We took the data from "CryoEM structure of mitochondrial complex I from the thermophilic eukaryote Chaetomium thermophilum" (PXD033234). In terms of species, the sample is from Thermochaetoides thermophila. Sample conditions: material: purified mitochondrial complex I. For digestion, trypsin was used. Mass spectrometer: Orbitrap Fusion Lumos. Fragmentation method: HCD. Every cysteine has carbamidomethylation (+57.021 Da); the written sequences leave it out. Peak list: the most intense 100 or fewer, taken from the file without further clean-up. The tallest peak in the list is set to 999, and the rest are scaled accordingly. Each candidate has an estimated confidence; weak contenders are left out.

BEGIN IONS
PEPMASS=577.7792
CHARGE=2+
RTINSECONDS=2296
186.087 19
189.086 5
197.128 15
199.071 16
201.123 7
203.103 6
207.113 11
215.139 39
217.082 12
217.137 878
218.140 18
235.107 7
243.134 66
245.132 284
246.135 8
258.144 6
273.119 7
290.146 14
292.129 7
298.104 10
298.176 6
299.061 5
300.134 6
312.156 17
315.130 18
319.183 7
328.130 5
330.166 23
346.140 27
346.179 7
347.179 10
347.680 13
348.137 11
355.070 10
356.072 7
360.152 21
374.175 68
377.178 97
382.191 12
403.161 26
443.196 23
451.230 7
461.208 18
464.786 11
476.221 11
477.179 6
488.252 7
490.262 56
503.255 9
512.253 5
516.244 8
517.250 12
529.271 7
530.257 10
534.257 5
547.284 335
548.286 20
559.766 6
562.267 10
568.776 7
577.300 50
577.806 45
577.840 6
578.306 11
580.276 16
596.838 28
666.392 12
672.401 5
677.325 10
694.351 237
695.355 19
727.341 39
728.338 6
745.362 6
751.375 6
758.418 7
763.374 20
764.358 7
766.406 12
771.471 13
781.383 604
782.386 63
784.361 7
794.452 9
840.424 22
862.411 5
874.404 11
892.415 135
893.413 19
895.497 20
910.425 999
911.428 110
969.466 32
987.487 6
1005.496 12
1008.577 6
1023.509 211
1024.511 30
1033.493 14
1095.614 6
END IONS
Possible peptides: {"MLESFGLSDR": "99%"}
PTMs: none
Molecular formula: C49H79N13O17S
Calculated monoisotopic mass: 1153.5438 Da
Explained intensity: 87%
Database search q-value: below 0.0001
From protein: Uncharacterized protein (CTHT_0070440, G0SHL3)
Position in protein: 296-305
Neutral mass: 1153.544 Da
Annotation: 189.086 is int(ES-CO), 199.071 is int(ES-H2O), 201.123 is int(LS), 207.113 is int(SF-CO), 215.139 is int(LE-CO), 217.082 is int(ES), 217.137 is a2, 218.140 is a2 M+1, 235.107 is int(SF), 243.134 is int(LE), 245.132 is b2, 246.135 is b2 M+1, 258.144 is int(GLS), 273.119 is y2-NH3, 290.146 is y2, 292.129 is int(SFG), 312.156 is int(LES-H2O), 330.166 is int(LES), 346.179 is a3, 347.680 is y6 2+, 360.152 is y3-NH3, 374.175 is b3, 377.178 is y3, 382.191 is y7-H2O 2+, 443.196 is b4-H2O, 461.208 is b4, 490.262 is y4, 503.255 is y9-H2O 2+, 529.271 is y5-H2O, 530.257 is y5-NH3, 547.284 is y5, 548.286 is y5 M+1, 568.776 is prec-H2O 2+, 677.325 is y6-NH3, 694.351 is y6, 695.355 is y6 M+1, 763.374 is y7-H2O, 764.358 is y7-NH3, 781.383 is y7, 782.386 is y7 M+1, 892.415 is y8-H2O, 893.413 is y8-H2O M+1, 910.425 is y8, 911.428 is y8 M+1, 1005.496 is y9-H2O, 1023.509 is y9, 1024.511 is y9 M+1